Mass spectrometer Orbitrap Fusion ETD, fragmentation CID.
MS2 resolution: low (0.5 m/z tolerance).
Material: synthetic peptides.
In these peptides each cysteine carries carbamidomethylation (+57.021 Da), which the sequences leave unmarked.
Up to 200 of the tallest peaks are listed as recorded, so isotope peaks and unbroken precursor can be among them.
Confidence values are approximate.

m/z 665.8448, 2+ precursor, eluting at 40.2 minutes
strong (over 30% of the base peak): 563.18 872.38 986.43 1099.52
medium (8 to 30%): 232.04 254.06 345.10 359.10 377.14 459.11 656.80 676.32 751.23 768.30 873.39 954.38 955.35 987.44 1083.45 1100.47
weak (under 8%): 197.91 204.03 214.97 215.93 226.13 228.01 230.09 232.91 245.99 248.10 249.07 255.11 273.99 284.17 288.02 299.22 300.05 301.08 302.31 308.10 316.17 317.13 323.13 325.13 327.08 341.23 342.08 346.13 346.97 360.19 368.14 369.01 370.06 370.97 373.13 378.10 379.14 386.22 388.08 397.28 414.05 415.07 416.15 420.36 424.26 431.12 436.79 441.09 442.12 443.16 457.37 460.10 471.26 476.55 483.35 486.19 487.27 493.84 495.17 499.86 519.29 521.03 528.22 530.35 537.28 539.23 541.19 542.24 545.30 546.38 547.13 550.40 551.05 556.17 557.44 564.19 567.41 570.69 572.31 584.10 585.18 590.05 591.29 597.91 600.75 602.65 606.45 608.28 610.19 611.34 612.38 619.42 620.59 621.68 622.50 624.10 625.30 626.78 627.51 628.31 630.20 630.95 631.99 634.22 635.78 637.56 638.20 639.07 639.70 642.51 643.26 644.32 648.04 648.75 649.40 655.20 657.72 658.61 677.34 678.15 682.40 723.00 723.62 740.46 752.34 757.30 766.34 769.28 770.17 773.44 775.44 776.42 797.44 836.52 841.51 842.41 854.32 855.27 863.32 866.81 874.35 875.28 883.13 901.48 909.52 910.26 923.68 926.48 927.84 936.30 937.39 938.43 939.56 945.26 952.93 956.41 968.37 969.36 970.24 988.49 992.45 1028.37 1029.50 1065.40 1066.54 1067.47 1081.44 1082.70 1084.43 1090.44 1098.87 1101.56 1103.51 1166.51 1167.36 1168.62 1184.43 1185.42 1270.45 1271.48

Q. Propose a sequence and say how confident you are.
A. ACLNPVLWETK
Match probability: 99%
Lower-ranked matches: n/a

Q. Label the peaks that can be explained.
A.
872.38 → y7
986.43 → y8
1099.52 → y9
563.18 → y4
459.11 → b4
873.39 → y7 M+1
954.38 → b8
232.04 → b2
377.14 → y3
768.30 → b7
987.44 → y8 M+1
345.10 → b3
1100.47 → y9 M+1
676.32 → y5
359.10 → y3-H2O
656.80 → prec-H2O^2+
751.23 → b7-NH3
1083.45 → b9
955.35 → b8 M+1
937.39 → b8-NH3
655.20 → b6
214.97 → b2-NH3
638.20 → b6-NH3
564.19 → y4 M+1
248.10 → y2
630.20 → y10^2+
1184.43 → b10
769.28 → b7 M+1
677.34 → y5 M+1
752.34 → b7-NH3 M+1
1084.43 → b9 M+1
460.10 → b4 M+1
775.44 → y6
1185.42 → b10 M+1
1066.54 → b9-NH3
938.43 → b8-NH3 M+1
378.10 → y3 M+1
360.19 → y3-H2O M+1
639.07 → b6-NH3 M+1
1067.47 → b9-NH3 M+1
776.42 → y6 M+1

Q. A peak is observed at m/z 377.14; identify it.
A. Ion: y3. m/z: 377.14. Corresponds to the last 3 residues (ETK), charge 1+.

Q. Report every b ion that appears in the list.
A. b2, b3, b4, b6, b7, b8, b9 and b10.

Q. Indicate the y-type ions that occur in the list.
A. y2, y3, y4, y5, y6, y7, y8, y9 and y10.